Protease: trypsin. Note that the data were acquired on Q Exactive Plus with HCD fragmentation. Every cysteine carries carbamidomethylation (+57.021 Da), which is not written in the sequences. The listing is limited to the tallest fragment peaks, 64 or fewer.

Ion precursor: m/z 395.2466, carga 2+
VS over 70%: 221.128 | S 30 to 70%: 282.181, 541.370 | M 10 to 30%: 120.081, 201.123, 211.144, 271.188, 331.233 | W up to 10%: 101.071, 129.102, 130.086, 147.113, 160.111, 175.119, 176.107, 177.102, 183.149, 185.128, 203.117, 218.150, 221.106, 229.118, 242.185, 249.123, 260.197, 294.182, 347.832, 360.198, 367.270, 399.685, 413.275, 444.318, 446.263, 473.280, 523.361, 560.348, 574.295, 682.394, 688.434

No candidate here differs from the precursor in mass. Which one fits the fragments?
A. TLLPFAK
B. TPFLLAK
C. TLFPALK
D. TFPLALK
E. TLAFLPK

Pick D, TFPLALK. Matched b and y ions by option: 3 for A, 5 for B, 4 for C, 8 for D and 2 for E.

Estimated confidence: very strong, 99%
Explained peaks: {"y1": 147.113, "y2": 260.197, "y3": 331.233, "y4": 444.318, "y5": 541.370, "y5++": 271.188, "y6": 688.434, "b2": 249.123, "y1-H2O": 129.102, "y1-NH3": 130.086, "y2-H2O": 242.185, "a2": 221.128, "internal-PL-CO": 183.149, "internal-LA": 185.128, "internal-PL": 211.144, "internal-PLA": 282.181, "imm F": 120.081}